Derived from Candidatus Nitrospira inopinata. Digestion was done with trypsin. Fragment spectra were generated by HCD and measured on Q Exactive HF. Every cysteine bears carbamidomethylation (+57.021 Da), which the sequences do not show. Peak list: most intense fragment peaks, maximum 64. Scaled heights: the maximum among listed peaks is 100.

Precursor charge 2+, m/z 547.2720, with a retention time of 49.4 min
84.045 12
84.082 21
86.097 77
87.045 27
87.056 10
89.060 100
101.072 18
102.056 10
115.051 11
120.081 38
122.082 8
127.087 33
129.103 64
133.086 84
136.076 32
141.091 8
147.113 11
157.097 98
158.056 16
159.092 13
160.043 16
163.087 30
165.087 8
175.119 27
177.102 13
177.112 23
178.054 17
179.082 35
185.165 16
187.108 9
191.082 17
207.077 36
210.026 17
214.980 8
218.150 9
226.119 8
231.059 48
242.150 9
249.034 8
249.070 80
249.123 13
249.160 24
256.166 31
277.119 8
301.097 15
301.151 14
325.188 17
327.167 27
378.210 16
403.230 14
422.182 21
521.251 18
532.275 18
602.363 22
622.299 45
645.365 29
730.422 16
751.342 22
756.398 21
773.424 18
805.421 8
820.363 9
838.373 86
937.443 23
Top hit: (+43.01)-LVSETVSCR
Confidence: 85%
Close rivals: none of these (15%)
Modified residues: carbamylation on the N-terminus | Formula: C43H76N14O17S | Theoretical neutral mass: 1092.5234 Da | Bond coverage: 7 of 8 | Species: Candidatus Nitrospira | Order not fixed by the main ion series: S7-C8
Fragment assignments: 175.12 is y1+ | 422.18 is y3+ | 521.25 is y4+ | 622.30 is y5+ | 751.34 is y6+ | 838.37 is y7+ | 937.44 is y8+ | 157.10 is b1+ | 256.17 is b2+ | 820.36 is y7-H2O+ | 325.19 is b3-H2O+ | 129.10 is a1+ | 84.05 is imm. E-H2O | 86.10 is imm. L/I | 102.06 is imm. E